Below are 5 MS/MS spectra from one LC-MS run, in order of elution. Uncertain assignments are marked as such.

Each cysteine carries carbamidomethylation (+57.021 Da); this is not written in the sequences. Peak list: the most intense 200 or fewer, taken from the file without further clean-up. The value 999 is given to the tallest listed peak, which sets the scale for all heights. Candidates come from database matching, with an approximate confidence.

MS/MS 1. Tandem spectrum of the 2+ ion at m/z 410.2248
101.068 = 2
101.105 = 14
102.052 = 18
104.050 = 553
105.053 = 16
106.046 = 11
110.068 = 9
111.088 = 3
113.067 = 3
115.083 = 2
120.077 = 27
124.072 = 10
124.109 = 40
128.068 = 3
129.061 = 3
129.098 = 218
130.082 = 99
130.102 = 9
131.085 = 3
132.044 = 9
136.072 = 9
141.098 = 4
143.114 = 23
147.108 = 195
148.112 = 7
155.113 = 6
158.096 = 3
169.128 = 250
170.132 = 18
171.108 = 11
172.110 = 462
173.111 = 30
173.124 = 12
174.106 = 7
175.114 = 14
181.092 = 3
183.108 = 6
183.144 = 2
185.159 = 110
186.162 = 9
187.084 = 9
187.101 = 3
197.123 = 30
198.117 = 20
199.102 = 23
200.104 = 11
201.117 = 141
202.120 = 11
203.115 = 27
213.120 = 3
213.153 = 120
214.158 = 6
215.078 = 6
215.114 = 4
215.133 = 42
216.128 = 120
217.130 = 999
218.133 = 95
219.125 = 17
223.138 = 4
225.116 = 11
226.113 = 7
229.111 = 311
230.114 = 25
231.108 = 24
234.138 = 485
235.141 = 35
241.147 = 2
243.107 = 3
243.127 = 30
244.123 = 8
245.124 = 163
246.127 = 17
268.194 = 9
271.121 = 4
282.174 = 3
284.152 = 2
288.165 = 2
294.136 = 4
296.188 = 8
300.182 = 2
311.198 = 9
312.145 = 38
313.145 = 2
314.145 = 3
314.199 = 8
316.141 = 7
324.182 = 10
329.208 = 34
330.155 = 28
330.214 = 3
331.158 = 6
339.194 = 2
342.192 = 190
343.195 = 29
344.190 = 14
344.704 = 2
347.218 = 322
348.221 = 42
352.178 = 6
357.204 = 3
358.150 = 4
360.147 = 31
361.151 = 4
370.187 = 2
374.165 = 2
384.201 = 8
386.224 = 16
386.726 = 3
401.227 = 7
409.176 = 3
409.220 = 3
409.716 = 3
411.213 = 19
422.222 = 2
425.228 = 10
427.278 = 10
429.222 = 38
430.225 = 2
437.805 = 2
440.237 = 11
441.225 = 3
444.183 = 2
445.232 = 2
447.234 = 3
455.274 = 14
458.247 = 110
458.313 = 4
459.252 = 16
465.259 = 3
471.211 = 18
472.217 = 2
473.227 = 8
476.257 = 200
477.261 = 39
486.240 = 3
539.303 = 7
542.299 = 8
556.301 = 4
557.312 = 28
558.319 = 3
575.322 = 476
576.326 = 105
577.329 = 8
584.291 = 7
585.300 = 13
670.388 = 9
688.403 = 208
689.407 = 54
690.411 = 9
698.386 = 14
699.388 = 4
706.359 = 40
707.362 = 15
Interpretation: FPMPISK - low, 40%; alternatively none of these - low, 60%
Identified fragments: 217.130 [a2], 218.133 [a2 M+1], 245.124 [b2], 246.127 [b2 M+1], 288.165 [y5^2], 401.227 [prec-18^2], 473.227 [b4], 557.312 [y5-18], 558.319 [y5-18 M+1], 575.322 [y5], 576.326 [y5 M+1], 577.329 [y5 M+2]

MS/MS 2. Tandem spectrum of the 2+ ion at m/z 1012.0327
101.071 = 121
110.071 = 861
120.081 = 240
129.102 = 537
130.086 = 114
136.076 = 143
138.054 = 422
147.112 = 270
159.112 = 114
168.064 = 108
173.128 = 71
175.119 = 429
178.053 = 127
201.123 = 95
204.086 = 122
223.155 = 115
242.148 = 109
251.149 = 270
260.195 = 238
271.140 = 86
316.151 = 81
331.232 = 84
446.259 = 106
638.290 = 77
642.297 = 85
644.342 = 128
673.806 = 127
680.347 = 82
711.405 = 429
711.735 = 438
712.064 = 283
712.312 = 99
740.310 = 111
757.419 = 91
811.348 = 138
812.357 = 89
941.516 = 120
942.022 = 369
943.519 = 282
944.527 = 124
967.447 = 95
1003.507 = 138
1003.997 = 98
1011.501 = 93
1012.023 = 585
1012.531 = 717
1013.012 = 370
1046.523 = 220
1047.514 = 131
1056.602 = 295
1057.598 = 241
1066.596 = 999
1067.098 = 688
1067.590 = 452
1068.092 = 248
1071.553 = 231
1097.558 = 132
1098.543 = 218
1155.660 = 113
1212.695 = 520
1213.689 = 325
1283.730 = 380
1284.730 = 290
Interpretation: GTLSDEHAGVISVLAQQAAR - fairly high, 90%
Protein match: Ragulator complex protein LAMTOR5 (Lamtor5, Q9D1L9)
Protein's organism: Mus musculus
Identified fragments: 101.071 [imm Q], 110.071 [imm H], 175.119 [y1], 644.342 [y6], 740.310 [b7], 757.419 [y7], 811.348 [b8], 812.357 [b8 M+1], 943.519 [y9], 944.527 [y9 M+1], 967.447 [b10], 1003.507 [prec-17^2], 1012.023 [prec^2], 1012.531 [prec^2 M+1], 1056.602 [y10], 1057.598 [y10 M+1], 1155.660 [y11], 1212.695 [y12], 1213.689 [y12 M+1], 1283.730 [y13], 1284.730 [y13 M+1]

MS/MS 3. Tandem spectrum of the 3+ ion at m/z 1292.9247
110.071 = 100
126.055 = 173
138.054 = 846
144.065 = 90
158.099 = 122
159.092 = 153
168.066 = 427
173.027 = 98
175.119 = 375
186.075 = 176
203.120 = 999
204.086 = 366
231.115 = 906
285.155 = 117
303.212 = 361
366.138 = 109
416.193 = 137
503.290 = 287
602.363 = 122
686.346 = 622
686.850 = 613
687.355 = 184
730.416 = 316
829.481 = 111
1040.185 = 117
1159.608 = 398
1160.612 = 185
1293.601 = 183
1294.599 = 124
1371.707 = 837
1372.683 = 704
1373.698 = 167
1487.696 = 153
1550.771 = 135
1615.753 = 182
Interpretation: MVVGGAQAGDSGTYHCTAAEWIQDPDGSWVQVAEKR - fairly high, 90%
Protein match: Immunoglobulin superfamily member 8 (Igsf8, Q8R366)
Protein's organism: Mus musculus
Identified fragments: 110.071 [imm H], 159.092 [imm W], 175.119 [y1], 203.120 [a2], 231.115 [b2], 285.155 [internal VGGA], 303.212 [y2], 503.290 [y4], 602.363 [y5], 686.346 [y12^2], 686.850 [y12^2 M+1], 687.355 [y12^2 M+2], 730.416 [y6], 829.481 [y7], 1159.608 [y10], 1160.612 [y10 M+1], 1371.707 [y12], 1487.696 [y26-17^2]

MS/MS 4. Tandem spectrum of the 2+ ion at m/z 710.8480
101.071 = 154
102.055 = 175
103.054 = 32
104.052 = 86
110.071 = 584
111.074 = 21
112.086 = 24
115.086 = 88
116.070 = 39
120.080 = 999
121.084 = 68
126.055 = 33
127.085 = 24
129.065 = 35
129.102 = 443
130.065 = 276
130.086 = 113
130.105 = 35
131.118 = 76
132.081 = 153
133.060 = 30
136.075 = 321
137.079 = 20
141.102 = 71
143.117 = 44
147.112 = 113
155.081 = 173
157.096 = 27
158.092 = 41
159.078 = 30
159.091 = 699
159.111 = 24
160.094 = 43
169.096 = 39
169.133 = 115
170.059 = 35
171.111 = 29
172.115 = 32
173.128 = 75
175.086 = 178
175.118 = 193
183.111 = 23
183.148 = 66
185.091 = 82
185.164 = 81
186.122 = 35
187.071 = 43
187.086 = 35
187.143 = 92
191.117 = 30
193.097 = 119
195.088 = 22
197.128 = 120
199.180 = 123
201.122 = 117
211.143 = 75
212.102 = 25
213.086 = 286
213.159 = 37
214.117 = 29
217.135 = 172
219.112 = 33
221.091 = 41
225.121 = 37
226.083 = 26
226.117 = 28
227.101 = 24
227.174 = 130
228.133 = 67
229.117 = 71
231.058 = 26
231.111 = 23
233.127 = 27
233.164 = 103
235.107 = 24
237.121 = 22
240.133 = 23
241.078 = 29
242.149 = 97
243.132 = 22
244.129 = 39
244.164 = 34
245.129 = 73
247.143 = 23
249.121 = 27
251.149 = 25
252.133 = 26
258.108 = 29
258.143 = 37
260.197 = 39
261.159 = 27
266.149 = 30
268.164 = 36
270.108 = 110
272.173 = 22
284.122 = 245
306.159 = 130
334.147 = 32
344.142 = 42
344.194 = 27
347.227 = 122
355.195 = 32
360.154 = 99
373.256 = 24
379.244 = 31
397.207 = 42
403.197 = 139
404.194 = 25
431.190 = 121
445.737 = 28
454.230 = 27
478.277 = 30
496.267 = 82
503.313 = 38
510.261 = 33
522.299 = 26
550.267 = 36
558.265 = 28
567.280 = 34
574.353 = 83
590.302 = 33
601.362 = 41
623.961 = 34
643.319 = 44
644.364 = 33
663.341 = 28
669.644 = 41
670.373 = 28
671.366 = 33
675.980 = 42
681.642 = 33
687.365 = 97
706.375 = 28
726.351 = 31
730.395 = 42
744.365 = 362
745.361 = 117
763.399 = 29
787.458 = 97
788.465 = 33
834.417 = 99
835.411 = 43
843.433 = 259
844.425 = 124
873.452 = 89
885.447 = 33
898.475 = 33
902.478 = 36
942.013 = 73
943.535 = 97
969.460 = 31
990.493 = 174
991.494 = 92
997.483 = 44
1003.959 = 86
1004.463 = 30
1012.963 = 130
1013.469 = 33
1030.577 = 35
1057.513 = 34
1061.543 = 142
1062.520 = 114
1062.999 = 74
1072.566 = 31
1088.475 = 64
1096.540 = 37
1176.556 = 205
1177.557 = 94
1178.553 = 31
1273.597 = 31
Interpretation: FPDAFVTFSSFR - high, 99%
Protein match: Thyroglobulin (Tg, O08710)
Protein's organism: Mus musculus
Identified fragments: 112.086 [imm R-17], 120.080 [imm F], 121.084 [imm F M+1], 158.092 [y1-17], 175.118 [y1], 217.135 [a2], 245.129 [b2], 284.122 [internal PDA], 360.154 [b3], 403.197 [a4], 431.190 [b4], 643.319 [y5], 726.351 [y6-18], 744.365 [y6], 843.433 [y7], 990.493 [y8], 991.494 [y8 M+1], 1061.543 [y9], 1176.556 [y10], 1177.557 [y10 M+1], 1178.553 [y10 M+2]

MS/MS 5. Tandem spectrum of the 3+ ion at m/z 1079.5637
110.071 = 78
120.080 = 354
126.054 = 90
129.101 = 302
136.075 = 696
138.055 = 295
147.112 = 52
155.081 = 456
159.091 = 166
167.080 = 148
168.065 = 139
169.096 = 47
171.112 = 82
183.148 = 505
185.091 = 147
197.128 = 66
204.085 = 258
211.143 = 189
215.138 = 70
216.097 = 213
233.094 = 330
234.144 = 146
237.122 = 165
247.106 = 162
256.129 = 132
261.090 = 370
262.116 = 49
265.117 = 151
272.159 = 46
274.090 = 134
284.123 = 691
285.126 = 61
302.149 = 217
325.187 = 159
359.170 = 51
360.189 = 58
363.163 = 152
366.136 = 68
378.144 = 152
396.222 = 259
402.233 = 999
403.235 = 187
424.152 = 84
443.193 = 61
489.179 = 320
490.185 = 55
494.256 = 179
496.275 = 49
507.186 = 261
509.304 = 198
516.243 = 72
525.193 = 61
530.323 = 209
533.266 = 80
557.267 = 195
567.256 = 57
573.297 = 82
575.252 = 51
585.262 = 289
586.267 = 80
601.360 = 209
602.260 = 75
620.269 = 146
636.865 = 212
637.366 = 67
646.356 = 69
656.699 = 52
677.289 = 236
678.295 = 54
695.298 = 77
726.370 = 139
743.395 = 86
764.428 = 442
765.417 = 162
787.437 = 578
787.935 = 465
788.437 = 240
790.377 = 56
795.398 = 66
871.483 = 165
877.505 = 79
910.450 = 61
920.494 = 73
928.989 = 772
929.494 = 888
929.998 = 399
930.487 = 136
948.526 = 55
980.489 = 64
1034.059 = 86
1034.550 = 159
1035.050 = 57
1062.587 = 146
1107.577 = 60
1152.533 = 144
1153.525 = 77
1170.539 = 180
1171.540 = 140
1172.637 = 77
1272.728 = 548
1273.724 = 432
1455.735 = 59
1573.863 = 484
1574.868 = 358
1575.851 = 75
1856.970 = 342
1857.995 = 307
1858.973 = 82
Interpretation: EMYTLGITNFPIPGEPGFPLNAIYAKPASK - high, 99%
Protein match: Actin-related protein 2/3 complex subunit 3 (Arpc3, Q9JM76)
Protein's organism: Mus musculus
Identified fragments: 120.080 [imm F], 129.101 [y1-18], 136.075 [imm Y], 147.112 [y1], 155.081 [internal PG], 169.096 [internal PA], 171.112 [internal LG], 183.148 [internal PI-28], 197.128 [internal TL-18], 211.143 [internal PI], 215.138 [internal TL], 216.097 [internal TN], 233.094 [a2], 234.144 [y2], 237.122 [internal YT-28], 247.106 [internal YT-18], 256.129 [internal PAS], 261.090 [b2], 262.116 [internal NF], 265.117 [internal YT], 272.159 [internal TLG], 284.123 [internal PGE], 285.126 [internal PGE M+1], 302.149 [internal PGF], 325.187 [internal PLN], 359.170 [internal NFP], 363.163 [internal TNF], 396.222 [internal PLNA], 402.233 [y4], 403.235 [y4 M+1], 424.152 [b3], 494.256 [internal PIPGE], 507.186 [b4-18], 509.304 [internal PLNAI], 525.193 [b4], 530.323 [y5], 585.262 [internal PGEPGF], 586.267 [internal PGEPGF M+1], 601.360 [y6], 620.269 [b5-18], 636.865 [y12^2], 637.366 [y12^2 M+1], 677.289 [b6-18], 678.295 [b6-18 M+1], 695.298 [b6], 764.428 [y7], 787.437 [y15^2], 787.935 [y15^2 M+1], 788.437 [y15^2 M+2], 790.377 [b7-18], 877.505 [y8], 920.494 [y18-17^2], 928.989 [y18^2], 929.494 [y18^2 M+1], 929.998 [y18^2 M+2], 1034.059 [y20^2], 1062.587 [y10], 1107.577 [y21^2], 1152.533 [b10-18], 1170.539 [b10], 1171.540 [b10 M+1], 1272.728 [y12], 1273.724 [y12 M+1], 1573.863 [y15], 1574.868 [y15 M+1], 1856.970 [y18]

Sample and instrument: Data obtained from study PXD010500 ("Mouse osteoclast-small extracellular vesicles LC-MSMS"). Biological source: Mus musculus. The proteins were cleaved with trypsin. Instrument for these spectra: Q Exactive.